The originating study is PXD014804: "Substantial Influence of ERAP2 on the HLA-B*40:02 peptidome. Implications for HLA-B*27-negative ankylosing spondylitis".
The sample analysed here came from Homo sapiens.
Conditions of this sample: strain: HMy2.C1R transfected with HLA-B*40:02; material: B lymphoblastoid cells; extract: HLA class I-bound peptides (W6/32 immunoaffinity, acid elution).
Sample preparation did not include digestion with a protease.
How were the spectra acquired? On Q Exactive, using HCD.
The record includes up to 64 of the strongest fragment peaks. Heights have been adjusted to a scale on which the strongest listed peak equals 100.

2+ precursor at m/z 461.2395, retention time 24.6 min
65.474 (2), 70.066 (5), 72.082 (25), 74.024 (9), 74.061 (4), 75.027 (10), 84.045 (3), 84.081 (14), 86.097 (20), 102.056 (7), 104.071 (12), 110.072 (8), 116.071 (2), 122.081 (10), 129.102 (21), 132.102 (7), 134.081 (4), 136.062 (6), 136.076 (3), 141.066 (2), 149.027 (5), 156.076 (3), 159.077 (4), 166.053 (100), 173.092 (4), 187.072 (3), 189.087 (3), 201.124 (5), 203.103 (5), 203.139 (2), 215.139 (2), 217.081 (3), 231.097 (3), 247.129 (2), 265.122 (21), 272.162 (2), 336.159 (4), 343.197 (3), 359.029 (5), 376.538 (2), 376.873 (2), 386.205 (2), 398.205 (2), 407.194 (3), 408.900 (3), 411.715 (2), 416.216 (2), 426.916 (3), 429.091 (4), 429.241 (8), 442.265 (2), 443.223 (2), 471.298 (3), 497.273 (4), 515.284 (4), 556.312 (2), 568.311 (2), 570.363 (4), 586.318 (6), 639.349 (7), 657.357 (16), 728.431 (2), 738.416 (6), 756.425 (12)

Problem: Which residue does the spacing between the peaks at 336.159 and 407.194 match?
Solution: gap=71.035; residue=alanine (A); residue mass=71.037

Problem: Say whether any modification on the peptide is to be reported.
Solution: Yes. Reportable: oxidation on M9.

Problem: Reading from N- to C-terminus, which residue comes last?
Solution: The residue is methionine (M).

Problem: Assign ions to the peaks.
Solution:
y1 +M[+15.9949]: 166.053
y2 +V: 265.122
y3 +A: 336.159
y4 +A: 407.194
b2 +GE: 187.072
b4 +KT: 416.216
b5 +V: 515.284
b6 +A: 586.318
b7 +A: 657.357
b8 +V: 756.425
y2-CH4SO: 201.124
y3-CH4SO: 272.162
y4-CH4SO: 343.197
y5-CH4SO: 442.265
b4-H2O: 398.205
b5-H2O: 497.273
b6-H2O: 568.311
b7-H2O: 639.349
b8-H2O: 738.416
a2: 159.077
a8: 728.431
prec-CH4SO^2: 429.241
imm(V): 72.082
imm(T): 74.061
imm(E-H2O): 84.045
imm(K-NH3): 84.081
imm(E): 102.056

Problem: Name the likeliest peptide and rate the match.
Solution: GEKTVAAVM[+15.9949]
Conf.: very high, 99%

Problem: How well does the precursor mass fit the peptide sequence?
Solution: From the calculated m/z, 461.2391, an error of +0.8 ppm follows.

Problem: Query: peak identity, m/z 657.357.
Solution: The ion observed at m/z 657.357 is b7. It represents the first 7 residues (GEKTVAA), charge 1+.

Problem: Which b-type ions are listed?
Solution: b2, b4, b5, b6, b7 and b8.